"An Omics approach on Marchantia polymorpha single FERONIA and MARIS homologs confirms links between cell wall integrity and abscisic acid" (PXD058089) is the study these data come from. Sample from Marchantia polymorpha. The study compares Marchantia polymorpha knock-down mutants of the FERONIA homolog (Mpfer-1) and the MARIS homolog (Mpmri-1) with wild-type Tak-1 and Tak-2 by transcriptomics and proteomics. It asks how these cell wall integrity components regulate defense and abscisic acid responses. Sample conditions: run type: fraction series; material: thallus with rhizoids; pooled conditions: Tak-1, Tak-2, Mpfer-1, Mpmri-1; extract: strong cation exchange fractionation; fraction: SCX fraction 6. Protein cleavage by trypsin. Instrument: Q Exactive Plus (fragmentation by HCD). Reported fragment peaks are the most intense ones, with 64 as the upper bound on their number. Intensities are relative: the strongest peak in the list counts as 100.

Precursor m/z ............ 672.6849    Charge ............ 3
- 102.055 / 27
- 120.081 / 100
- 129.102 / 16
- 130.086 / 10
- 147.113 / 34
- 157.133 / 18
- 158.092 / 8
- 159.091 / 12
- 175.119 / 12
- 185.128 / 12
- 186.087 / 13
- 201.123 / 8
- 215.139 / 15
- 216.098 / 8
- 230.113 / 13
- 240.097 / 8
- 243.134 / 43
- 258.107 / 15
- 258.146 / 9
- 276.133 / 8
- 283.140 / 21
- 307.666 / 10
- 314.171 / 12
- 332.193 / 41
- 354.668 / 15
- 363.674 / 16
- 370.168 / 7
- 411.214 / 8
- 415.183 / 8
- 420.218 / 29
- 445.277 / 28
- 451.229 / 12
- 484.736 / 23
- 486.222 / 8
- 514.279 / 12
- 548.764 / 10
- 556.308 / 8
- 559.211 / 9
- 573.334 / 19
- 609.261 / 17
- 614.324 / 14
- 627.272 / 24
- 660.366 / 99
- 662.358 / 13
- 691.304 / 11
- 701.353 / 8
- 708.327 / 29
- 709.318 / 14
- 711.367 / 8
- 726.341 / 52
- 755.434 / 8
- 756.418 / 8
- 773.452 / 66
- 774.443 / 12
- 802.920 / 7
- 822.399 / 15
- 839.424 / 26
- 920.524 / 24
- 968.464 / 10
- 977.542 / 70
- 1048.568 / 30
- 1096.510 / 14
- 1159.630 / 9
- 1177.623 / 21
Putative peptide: QEPANSVLEAGFLSQLGQK [very high]
Modifications: none; Molecular formula: C88H142N24O30; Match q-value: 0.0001; Precursor neutral mass: 2015.033 Da
Identified fragments:
mz,ion
102.06,E immonium
120.08,F immonium
129.10,y1-H2O+
130.09,y1-NH3+
147.11,y1+
158.09,internal-AN-CO
186.09,internal-AN
201.12,internal-LS
215.14,internal-LE-CO
216.10,internal-SQ
230.11,a2+
240.10,b2-H2O+
243.13,internal-LE
258.11,b2+
258.15,y2-NH3+
276.13,internal-AGF
283.14,internal-PAN
314.17,internal-LEA
332.19,y3+
445.28,y4+
556.31,y5-NH3+
573.33,y5+
609.26,b6-H2O+
627.27,b6+
660.37,y6+
708.33,b7-H2O+
709.32,b7-NH3+
726.34,b7+
755.43,y7-H2O+
756.42,y7-NH3+
773.45,y7+
822.40,b8-NH3+
839.42,b8+
920.52,y8+
968.46,b9+
977.54,y9+
1048.57,y10+
1177.62,y11+